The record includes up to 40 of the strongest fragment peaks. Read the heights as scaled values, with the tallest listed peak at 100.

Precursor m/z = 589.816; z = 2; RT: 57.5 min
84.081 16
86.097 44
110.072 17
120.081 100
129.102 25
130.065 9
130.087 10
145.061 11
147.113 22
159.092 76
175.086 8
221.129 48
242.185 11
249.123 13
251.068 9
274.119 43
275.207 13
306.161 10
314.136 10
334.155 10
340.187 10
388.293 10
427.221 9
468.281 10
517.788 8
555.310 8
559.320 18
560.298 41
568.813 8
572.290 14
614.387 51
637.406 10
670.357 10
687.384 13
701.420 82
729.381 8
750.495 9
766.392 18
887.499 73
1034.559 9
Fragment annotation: 120.081 = F immonium, 701.420 = y6, 159.092 = W immonium, 887.499 = y7, 614.387 = y5, 86.097 = L/I immonium, 274.119 = b2-H2O, 129.102 = y1-H2O, 147.113 = y1, 84.081 = K-NH3 immonium, 275.207 = y2, 145.061 = b1, 242.185 = int LK, 340.187 = int PEL, 130.087 = y1-NH3, 388.293 = y3, 306.161 = int FW-CO, 334.155 = int FW, 314.136 = int SPE, 468.281 = int PELK, 1034.559 = y8, 427.221 = int SPEL, 517.788 = y8++
Top hit: [Carbamyl]-TFWSPELKK - very strong, 99%
Calculated mass: 1177.6132 Da
Observed mass: 1177.617 Da
Residues the ladder does not order: P5-E6

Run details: organism=Homo sapiens. Conditions of this sample: strain: U2OS; treatment: hydroxyurea; time: 24 h; extract: His10-SUMO-2 conjugate purification (denaturing). Protein digestion was performed with trypsin. The fragments were produced by HCD.